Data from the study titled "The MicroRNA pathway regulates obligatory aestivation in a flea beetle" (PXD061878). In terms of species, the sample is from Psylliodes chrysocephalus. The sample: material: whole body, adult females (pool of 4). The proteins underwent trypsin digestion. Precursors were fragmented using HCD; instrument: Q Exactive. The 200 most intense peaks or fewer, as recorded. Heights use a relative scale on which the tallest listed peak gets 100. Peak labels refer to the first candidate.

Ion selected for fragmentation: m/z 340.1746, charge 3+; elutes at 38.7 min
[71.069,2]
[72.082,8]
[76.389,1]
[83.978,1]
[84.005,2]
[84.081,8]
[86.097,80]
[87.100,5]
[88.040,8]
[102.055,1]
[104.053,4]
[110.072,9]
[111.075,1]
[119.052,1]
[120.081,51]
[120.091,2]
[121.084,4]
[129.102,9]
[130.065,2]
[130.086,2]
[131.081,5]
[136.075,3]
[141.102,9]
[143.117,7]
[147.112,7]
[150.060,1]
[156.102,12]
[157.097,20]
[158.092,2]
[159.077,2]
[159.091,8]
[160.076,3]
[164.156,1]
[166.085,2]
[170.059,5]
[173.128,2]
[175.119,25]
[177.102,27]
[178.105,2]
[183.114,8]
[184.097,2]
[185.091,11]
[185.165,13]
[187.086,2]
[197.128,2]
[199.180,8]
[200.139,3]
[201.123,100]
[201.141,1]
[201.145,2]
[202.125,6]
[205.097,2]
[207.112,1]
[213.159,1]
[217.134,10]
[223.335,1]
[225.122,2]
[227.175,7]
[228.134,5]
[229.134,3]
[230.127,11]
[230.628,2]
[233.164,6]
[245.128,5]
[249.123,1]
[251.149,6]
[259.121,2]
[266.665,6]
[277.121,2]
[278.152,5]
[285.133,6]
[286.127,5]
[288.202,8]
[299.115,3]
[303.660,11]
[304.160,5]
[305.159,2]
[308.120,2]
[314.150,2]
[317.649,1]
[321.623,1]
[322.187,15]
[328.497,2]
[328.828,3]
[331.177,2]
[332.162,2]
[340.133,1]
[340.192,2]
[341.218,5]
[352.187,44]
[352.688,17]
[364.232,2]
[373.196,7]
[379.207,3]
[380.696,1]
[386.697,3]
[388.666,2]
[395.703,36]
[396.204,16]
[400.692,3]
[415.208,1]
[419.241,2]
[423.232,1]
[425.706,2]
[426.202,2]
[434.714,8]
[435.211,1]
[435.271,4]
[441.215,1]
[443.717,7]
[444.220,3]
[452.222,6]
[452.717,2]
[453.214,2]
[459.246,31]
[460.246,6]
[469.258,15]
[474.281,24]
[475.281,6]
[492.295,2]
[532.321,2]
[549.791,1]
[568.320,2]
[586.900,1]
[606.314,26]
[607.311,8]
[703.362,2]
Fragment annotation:
y1 175.12
y2 322.19
y3 459.25
y3 2+ 230.13
y4 606.31
y4 2+ 303.66
y5 703.36
y5 2+ 352.19
y6 2+ 395.70
y1-NH3 158.09
y2-NH3 305.16
y6-H2O 2+ 386.70
a1 88.04
a2 201.12
int(SP-CO) 157.10
int(SP) 185.09
int(PF-CO) 217.13
int(PF) 245.13
int(FH) 285.13
int(SPF-H2O) 314.15
int(SPF) 332.16
Imm-L/I 86.10
Imm-H 110.07
Imm-F 120.08
Imm-L/I isotope 87.10
Imm-H isotope 111.08
Imm-F isotope 121.08
a2 isotope 202.13
y3 2+ isotope 230.63
y4 2+ isotope 304.16
y5 2+ isotope 352.69
y6 2+ isotope 396.20
y3 isotope 460.25
Ranked matches: {"DISPFHFR": "99%"}
PTMs: none; Elemental formula: C48H67N13O12; Precursor error: -1.2 ppm; Matched intensity: 60%; Bond coverage: 6 of 7; Source protein: Transportin-1 (PSYICH_LOCUS1826, A0A9P0G5B1); Protein positions: 335-342; Neutral mass: 1017.502 Da